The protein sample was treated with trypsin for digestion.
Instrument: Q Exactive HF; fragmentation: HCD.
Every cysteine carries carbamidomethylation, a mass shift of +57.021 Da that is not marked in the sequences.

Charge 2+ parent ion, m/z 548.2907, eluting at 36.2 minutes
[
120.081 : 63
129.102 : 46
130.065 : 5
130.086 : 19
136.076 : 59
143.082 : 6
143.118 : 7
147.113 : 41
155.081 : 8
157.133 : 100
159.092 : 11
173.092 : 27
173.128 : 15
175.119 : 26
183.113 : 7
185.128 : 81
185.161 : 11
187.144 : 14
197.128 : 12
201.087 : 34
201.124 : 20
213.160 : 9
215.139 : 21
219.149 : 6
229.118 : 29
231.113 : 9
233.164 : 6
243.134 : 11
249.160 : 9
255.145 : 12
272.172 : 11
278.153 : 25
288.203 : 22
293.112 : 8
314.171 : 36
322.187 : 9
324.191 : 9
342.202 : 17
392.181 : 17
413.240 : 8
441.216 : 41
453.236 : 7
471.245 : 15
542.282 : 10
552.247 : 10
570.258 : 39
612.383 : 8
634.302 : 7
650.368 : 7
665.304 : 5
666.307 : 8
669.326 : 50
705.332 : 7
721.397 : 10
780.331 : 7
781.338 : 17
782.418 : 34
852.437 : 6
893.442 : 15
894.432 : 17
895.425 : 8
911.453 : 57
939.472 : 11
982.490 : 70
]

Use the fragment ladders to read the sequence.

The precursor m/z of 548.2907 at charge 2+ translates to a neutral mass of 1094.567 Da.

Stepping through the y ions from the C-terminus, beginning from water plus a proton (19.018):
y1 147.113: +128.095 = K
y2 278.153: +131.040 = M
y3 441.216: +163.063 = Y
y4 570.258: +129.042 = E
y5 669.326: +99.068 = V
y6 782.418: +113.092 = L/I
y7 911.453: +129.035 = E
y8 982.490: +71.037 = A
From the final y ion to the whole peptide (MH+): 113.08 = L/I

Reading from the N-terminal end, the b series starts at a proton (1.007):
b2 185.128: +184.121 = a gap that could be A + L/I
b3 314.171: +129.043 = E

The peptide that matches is IAEIVEYMK, with a calculated mass of 1094.568 Da. Note that the steps do not separate L from I.

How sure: secure
Ion assignments: 129.102 (y1-H2O), 130.086 (y1-NH3), 136.076 (Y immonium), 147.113 (y1), 157.133 (a2), 173.092 (AE-CO internal), 185.128 (b2), 201.087 (AE internal), 201.124 (VE-CO internal), 213.160 (IV internal), 215.139 (EI-CO internal), 229.118 (VE internal), 243.134 (EI internal), 278.153 (y2), 293.112 (EY internal), 314.171 (b3), 324.191 (EIV-H2O internal), 342.202 (EIV internal), 392.181 (VEY internal), 413.240 (AEIV internal), 441.216 (y3), 471.245 (EIVE internal), 552.247 (y4-H2O), 570.258 (y4), 669.326 (y5), 782.418 (y6), 893.442 (y7-H2O), 894.432 (y7-NH3), 911.453 (y7), 982.490 (y8)